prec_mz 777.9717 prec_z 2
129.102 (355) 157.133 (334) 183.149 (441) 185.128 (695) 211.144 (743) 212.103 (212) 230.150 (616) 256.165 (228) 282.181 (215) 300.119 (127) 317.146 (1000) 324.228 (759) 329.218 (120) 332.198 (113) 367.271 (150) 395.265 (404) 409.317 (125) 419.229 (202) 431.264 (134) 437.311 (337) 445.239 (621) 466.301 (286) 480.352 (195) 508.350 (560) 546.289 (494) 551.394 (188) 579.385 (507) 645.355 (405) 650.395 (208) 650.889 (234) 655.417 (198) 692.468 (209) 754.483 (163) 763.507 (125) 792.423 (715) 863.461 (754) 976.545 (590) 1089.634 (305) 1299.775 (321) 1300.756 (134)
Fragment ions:
y3+ +PNS: 317.15
y4+ +K: 445.24
y5+ +T: 546.29
y6+ +V: 645.36
y7+ +F: 792.42
y8+ +A: 863.46
y9+ +L: 976.55
y10+ +L: 1089.63
y12+ +PL: 1299.78
b2+ +AL: 185.13
b3+ +A: 256.17
b5+ +PL: 466.30
b6+ +L: 579.39
b7+ +L: 692.47
b8+ +A: 763.51
y3-NH3+: 300.12
a2+: 157.13
a6+: 551.39
internal-PL-CO: 183.15
internal-PL: 211.14
internal-PN: 212.10
internal-TK: 230.15
internal-LAP: 282.18
internal-PLL: 324.23
internal-VTK: 329.22
internal-LAF: 332.20
internal-LAPL: 395.27
internal-AFVT: 419.23
internal-LAFV: 431.26
internal-PLLL: 437.31
internal-PLLLA: 508.35
internal-PLLLAF: 655.42
What it could be:
1. ALAPLLLAFVTKPNS (confidence 90%)
Mods: none
Chemical formula: C74H123N17O19
Calculated monoisotopic mass: 1553.9181 Da
Error: +6.9 ppm
Matched intensity: 89%
Bonds covered: 10 of 14
Species: Homo sapiens
Measured neutral mass: 1553.929 Da

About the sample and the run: Organism: Homo sapiens. Fragmented using HCD.